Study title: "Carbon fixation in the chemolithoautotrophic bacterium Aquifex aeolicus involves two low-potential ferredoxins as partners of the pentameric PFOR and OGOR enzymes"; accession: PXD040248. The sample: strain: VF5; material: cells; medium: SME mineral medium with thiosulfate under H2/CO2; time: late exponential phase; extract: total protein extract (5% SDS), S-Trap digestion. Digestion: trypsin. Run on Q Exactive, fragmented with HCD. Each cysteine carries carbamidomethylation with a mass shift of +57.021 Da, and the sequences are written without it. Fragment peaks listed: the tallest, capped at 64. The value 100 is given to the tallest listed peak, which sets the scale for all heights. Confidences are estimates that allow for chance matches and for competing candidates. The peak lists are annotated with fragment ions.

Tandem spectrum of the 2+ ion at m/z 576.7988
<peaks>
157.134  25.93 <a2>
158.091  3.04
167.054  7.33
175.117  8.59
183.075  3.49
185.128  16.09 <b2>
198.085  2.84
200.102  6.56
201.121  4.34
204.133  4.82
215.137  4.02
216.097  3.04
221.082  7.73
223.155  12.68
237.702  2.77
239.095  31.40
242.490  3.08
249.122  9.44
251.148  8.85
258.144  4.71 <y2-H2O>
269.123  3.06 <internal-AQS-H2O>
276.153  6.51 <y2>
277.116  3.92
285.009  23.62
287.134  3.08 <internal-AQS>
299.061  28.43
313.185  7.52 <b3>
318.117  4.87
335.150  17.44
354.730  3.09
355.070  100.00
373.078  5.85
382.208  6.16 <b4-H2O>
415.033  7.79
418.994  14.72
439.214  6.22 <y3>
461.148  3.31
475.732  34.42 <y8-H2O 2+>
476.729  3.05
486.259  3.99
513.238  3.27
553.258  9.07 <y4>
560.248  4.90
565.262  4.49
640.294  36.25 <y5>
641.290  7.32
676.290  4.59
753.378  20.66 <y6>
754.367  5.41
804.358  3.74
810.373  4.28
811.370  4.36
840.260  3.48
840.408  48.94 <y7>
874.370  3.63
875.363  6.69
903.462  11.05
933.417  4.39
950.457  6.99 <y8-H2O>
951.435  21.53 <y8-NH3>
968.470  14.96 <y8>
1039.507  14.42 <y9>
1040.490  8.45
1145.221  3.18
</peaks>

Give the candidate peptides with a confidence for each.
LAQSLSNYEK
Match confidence: almost certain, 99%

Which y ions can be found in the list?
y2, y3, y4, y5, y6, y7, y8 and y9.

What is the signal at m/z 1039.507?
You are looking at y9 at m/z 1039.507, which corresponds to the last 9 residues (AQSLSNYEK), charge 1+.